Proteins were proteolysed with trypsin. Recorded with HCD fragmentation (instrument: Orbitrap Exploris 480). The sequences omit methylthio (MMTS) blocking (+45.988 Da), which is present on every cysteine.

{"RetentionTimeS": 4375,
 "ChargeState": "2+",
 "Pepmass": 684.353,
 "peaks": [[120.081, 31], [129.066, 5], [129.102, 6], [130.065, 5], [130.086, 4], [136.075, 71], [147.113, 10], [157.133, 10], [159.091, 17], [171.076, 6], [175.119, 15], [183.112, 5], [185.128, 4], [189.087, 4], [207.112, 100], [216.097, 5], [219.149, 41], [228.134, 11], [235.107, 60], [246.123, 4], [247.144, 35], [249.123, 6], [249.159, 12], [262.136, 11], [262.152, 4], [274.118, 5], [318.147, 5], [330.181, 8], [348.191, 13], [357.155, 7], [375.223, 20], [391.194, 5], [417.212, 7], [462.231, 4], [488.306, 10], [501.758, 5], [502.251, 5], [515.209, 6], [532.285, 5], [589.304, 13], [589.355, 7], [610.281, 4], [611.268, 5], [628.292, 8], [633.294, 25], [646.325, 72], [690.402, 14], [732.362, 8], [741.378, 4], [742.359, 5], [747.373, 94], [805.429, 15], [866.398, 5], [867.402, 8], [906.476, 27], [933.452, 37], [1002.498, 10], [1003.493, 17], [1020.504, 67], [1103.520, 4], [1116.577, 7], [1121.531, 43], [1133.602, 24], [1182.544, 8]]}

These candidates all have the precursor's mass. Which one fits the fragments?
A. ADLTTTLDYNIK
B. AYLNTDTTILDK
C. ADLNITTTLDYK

B

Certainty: 0.99
Fragment assignments: 147.11 = y1 | 262.14 = y2 | 375.22 = y3 | 488.31 = y4 | 589.36 = y5 | 690.40 = y6 | 805.43 = y7 | 906.48 = y8 | 1133.60 = y10 | 235.11 = b2 | 348.19 = b3 | 462.23 = b4 | 129.10 = y1-18 | 130.09 = y1-17 | 1002.50 = y9-18 | 1003.49 = y9-17 | 501.76 = y9-18^2 | 502.25 = y9-17^2 | 1116.58 = y10-17 | 330.18 = b3-18 | 207.11 = a2 | 216.10 = internal NT | 228.13 = internal LN | 391.19 = internal YLN | 136.08 = Imm-Y
Likely co-fragmented peptide: VFTSWTGGGAAASR (2+, m/z 684.34): 175.12 = y1 | 247.14 = b2 | 262.15 = y2 | 532.29 = y6 | 589.30 = y7 | 646.33 = y8 | 747.37 = y9 | 933.45 = y10 | 1121.53 = y12